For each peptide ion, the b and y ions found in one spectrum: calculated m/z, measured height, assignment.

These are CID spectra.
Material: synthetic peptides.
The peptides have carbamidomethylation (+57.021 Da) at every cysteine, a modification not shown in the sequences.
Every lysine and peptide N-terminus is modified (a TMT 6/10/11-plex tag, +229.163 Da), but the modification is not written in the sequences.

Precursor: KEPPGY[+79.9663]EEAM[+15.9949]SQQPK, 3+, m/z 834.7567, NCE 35
294.218 / 2 (b1^2+)
358.739 / 37 (b2^2+)
376.276 / 13 (y1)
407.265 / 2 (b3^2+)
455.792 / 2 (b4^2+)
473.328 / 84 (y2)
484.302 / 3 (b5^2+)
517.779 / 1 (y7^2+)
587.428 / 12 (b1)
601.387 / 12 (y3)
605.817 / 7 (b6^2+)
670.339 / 16 (b7^2+)
716.471 / 64 (b2)
729.446 / 10 (y4)
734.860 / 32 (b8^2+)
768.336 / 3 (y10^2+)
770.378 / 72 (b9^2+)
796.847 / 22 (y11^2+)
813.523 / 100 (b3)
816.478 / 59 (y5)
843.896 / 14 (b10^2+)
845.373 / 5 (y12^2+)
887.412 / 5 (b11^2+)
893.900 / 50 (y13^2+)
910.576 / 4 (b4)
951.441 / 17 (b12^2+)
958.421 / 2 (y14^2+)
963.513 / 7 (y6)
967.598 / 3 (b5)
1015.471 / 87 (b13^2+)
1034.550 / 7 (y7)
1063.997 / 2 (b14^2+)
1163.593 / 4 (y8)
1210.627 / 2 (b6)
1292.635 / 2 (y9)
1339.670 / 3 (b7)
1468.713 / 3 (b8)
1539.750 / 2 (b9)
1592.687 / 1 (y11)
1786.792 / 6 (y13)

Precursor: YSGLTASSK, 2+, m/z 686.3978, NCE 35
376.276 / 41 (y1)
393.234 / 43 (b1)
463.308 / 30 (y2)
480.266 / 27 (b2)
490.285 / 2 (y8^2+)
537.287 / 32 (b3)
550.340 / 50 (y3)
621.377 / 51 (y4)
650.371 / 64 (b4)
722.425 / 75 (y5)
751.419 / 39 (b5)
822.456 / 32 (b6)
835.509 / 14 (y6)
892.530 / 52 (y7)
909.488 / 26 (b7)
979.562 / 100 (y8)
996.520 / 18 (b8)

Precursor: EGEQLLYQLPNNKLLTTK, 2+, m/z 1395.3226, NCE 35
477.323 / 3 (y2)
545.277 / 4 (b3)
578.371 / 5 (y3)
673.335 / 15 (b4)
691.455 / 6 (y4)
743.971 / 1 (y9^2+)
786.419 / 29 (b5)
804.539 / 3 (y5)
899.504 / 28 (b6)
946.074 / 7 (y12^2+)
993.557 / 3 (b13^2+)
1002.617 / 1 (y13^2+)
1050.099 / 7 (b14^2+)
1059.159 / 5 (y14^2+)
1062.567 / 26 (b7)
1106.641 / 5 (b15^2+)
1123.188 / 10 (y15^2+)
1157.165 / 11 (b16^2+)
1161.797 / 10 (y6)
1187.709 / 1 (y16^2+)
1190.625 / 68 (b8)
1207.688 / 5 (b17^2+)
1216.220 / 22 (y17^2+)
1275.840 / 14 (y7)
1303.710 / 60 (b9)
1486.936 / 100 (y9)
1514.805 / 2 (b11)
1600.020 / 47 (y10)
1628.848 / 5 (b12)
1728.078 / 22 (y11)
1891.142 / 29 (y12)